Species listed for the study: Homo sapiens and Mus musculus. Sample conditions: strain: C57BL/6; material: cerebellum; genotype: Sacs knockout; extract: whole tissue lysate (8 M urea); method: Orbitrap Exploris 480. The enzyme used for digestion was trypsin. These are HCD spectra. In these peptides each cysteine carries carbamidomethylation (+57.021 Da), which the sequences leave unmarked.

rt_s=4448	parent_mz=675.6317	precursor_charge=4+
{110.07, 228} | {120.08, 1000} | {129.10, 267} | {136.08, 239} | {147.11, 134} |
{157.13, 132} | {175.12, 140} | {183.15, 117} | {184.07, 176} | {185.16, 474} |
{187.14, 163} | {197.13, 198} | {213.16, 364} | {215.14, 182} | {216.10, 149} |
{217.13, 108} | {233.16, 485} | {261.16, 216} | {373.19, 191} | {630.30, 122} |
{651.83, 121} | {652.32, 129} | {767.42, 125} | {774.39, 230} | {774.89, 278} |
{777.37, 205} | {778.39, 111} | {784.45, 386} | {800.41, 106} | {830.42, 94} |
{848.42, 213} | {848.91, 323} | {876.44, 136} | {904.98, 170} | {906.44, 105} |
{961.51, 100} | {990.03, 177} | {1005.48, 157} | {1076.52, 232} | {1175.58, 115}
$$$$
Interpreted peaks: y(1) 175.12 | y(6) 784.45 | y(13)++ 767.42 | y(15)++ 904.98 | y(16)++ 961.51 | y(17)++ 990.03 | b(2) 213.16 | a(2) 185.16 | immonium H 110.07 | immonium Y 136.08
Top hit: LVLAGGPLGIM(+15.99)QAVLDHTIPYLHVR
Confidence: moderate
Other candidates: LVLAGGPLGLM(+15.99)QAVLDHTIPYLHVR (very weak)
Leucine and isoleucine cannot be told apart here.
Observed mass: 2698.498 Da
Apparently also in the isolation window: FLSQPFQVAEVFTGHMGK, 3+, precursor 675.00. Ions: y(1) 147.11 | b(2) 261.16 | y(6) 630.30 | y(7) 777.37 | y(8) 876.44 | y(9) 1005.48 | y(10) 1076.52 | y(11) 1175.58